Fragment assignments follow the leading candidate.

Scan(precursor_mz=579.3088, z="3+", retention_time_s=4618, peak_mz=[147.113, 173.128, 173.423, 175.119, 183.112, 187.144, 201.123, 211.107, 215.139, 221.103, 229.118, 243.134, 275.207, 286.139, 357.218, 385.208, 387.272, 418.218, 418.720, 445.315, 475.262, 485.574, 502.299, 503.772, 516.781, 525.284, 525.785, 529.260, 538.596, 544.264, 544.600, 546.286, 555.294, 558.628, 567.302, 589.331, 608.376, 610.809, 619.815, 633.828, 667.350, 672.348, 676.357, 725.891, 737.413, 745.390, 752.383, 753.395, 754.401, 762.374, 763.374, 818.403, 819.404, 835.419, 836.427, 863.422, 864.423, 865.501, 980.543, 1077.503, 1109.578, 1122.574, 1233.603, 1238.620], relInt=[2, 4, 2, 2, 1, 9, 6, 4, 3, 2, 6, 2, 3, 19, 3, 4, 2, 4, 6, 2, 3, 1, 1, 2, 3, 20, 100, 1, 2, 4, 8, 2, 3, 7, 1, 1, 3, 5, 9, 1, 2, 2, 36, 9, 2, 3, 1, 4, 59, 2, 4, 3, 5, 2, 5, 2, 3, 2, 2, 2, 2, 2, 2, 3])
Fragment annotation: y1 +K (147.113), y2 +K (275.207), y4 +GI (445.315), y5 +Y (608.376), y6 +E (737.413), y8 +DK (980.543), y9 +E (1109.578), y9²⁺ (555.294), y10 +E (1238.620), y10²⁺ (619.815), y11²⁺ +I (676.357), y12²⁺ +V (725.891), y13²⁺ +G (754.401), b2 +[Formyl]-TV (229.118), b3 +G (286.139), b4 +V (385.208), y9-H2O²⁺ (546.286), y10-H2O²⁺ (610.809), y11-H2O²⁺ (667.350), y13-H2O²⁺ (745.390), b2-H2O (211.107), a2 (201.123), int(IE-CO) (215.139), int(IE) (243.134)
Potential peptides:
1) [Formyl]-TVGVIEEDKEYGIKK 80%
2) T[Formyl]VGVIEEDKEYGIKK 5%
The peaks do not settle the modification site.
Observed mass: 1734.905 Da

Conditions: Sample details: material: cell lysate; treatment: vehicle (DMSO); time: 4 h. The protease here was trypsin. Measurements were performed with Orbitrap Fusion as the instrument.